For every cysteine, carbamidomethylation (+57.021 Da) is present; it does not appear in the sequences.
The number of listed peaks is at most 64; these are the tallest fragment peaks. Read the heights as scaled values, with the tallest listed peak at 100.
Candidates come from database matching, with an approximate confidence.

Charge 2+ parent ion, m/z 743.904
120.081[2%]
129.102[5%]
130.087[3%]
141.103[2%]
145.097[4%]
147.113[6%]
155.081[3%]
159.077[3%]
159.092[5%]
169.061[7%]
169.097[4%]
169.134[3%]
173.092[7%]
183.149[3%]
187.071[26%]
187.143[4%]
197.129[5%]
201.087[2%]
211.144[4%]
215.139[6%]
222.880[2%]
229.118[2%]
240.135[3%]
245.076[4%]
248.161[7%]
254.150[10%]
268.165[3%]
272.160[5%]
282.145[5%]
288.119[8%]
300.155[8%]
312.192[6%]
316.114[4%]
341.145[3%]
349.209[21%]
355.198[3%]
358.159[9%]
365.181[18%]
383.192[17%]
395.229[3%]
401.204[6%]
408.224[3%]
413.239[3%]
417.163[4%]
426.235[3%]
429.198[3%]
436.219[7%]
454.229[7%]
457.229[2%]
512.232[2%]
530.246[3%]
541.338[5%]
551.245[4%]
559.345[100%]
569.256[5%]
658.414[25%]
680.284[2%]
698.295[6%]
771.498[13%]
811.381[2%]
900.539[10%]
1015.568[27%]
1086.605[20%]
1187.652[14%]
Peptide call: EGLTADEIVPITTK
Match confidence: 99%
Modifications: none; Elemental formula: C65H111N15O24; Explained intensity: 83%; Bond coverage: 11 of 13; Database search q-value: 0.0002; Protein match: 3-ketoacyl-CoA thiolase (BJF96_g5580, A0A2J8C2M8); Protein positions: 206-219; Measured neutral mass: 1485.793 Da; Residues whose order the peaks leave open: E1-G2, P10-I11
Annotated peaks:
- y1-18, 129.102
- y1-17, 130.087
- int TA-28, 145.097
- y1, 147.113
- int TA-18, 155.081
- a2, 159.077
- b2-18, 169.061
- int VP-28, 169.134
- int TA, 173.092
- int PI-28, 183.149
- b2, 187.071
- int LT-28, 187.143
- int VP, 197.129
- int PI, 211.144
- int LT, 215.139
- int DE, 245.076
- y2, 248.161
- a3, 272.160
- b3-18, 282.145
- int TAD, 288.119
- b3, 300.155
- int PIT, 312.192
- int ADE, 316.114
- y3, 349.209
- int DEI, 358.159
- b4-18, 383.192
- b4, 401.204
- int PITT, 413.239
- int TADE, 417.163
- int ADEI, 429.198
- b5-18, 454.229
- int DEIV, 457.229
- y5-18, 541.338
- y5, 559.345
- b6-18, 569.256
- y6, 658.414
- b7-18, 698.295
- y7, 771.498
- b8-18, 811.381
- y8, 900.539
- y9, 1015.568
- y10, 1086.605
- y11, 1187.652

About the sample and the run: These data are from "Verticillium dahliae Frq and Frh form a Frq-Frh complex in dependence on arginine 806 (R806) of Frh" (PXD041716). The specimen is from Verticillium dahliae JR2. Sample conditions: strain: JR2; material: mycelium; medium: simulated xylem medium; time: 2 days; extract: GFP pull-down eluate. Digestion was done with trypsin. Acquired on Q Exactive HF. Multiply charged fragments may be listed at their singly charged m/z, since the data were charge-deconvoluted.